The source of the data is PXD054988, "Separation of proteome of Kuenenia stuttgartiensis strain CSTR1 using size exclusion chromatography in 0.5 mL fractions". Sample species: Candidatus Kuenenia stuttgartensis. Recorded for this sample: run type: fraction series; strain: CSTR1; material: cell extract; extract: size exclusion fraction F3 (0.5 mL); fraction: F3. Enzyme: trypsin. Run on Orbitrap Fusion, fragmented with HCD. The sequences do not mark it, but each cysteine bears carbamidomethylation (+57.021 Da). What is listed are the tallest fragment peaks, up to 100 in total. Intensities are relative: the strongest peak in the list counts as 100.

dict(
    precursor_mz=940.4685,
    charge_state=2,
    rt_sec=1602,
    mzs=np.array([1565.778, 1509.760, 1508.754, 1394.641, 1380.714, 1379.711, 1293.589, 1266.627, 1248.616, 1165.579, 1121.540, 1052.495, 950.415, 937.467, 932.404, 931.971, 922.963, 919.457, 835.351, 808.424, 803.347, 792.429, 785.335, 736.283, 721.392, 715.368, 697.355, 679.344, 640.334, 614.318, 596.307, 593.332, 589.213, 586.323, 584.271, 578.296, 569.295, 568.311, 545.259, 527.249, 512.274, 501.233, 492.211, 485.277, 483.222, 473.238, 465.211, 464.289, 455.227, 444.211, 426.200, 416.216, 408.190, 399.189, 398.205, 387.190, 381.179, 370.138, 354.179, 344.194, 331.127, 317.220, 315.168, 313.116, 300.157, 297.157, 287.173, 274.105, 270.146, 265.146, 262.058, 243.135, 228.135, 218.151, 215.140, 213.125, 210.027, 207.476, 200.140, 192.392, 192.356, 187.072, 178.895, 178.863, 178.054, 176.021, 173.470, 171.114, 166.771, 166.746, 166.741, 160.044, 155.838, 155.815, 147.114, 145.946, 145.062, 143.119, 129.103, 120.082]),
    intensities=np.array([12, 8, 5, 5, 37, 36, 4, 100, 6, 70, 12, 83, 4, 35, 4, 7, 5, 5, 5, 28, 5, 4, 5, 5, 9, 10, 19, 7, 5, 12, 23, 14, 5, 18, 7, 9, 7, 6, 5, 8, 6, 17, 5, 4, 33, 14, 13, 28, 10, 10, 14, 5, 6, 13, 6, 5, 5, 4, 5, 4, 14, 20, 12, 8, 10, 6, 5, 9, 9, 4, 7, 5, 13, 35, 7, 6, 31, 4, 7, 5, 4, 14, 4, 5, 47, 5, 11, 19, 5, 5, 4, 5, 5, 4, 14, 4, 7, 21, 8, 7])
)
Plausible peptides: {"GLGSGELTLDESQEFVAK": "99%"}
Mods: none
Mass error: +0.7 ppm
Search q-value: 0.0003
Organism: Kuenenia stuttgartiensis
Measured neutral mass: 1878.922 Da
Residues whose order the peaks leave open: G1-L2
Peak identities: y1 (147.114), y2 (218.151), y3 (317.220), y4 (464.289), y5 (593.332), y6 (721.392), y7 (808.424), y8 (937.467), y9 (1052.495), y10 (1165.579), y11 (1266.627), y12 (1379.711), y13 (1508.754), y14 (1565.778), b2 (171.114), b3 (228.135), b4 (315.168), b6 (501.233), b7 (614.318), b8 (715.368), y1-H2O (129.103), y8-H2O (919.457), y11-H2O (1248.616), b4-H2O (297.157), b5-H2O (354.179), b6-H2O (483.222), b7-H2O (596.307), b8-H2O (697.355), a2 (143.119), a3 (200.140), a4 (287.173), a6 (473.238), a7 (586.323), internal GS (145.062), internal GE (187.072), internal LT (215.140), internal EL (243.135), internal SGE (274.105), internal GEL (300.157), internal GSGE (331.127), internal SGEL (387.190), internal SQEF (492.211), imm(F) (120.082), y12 iso1 (1380.714), y13 iso1 (1509.760)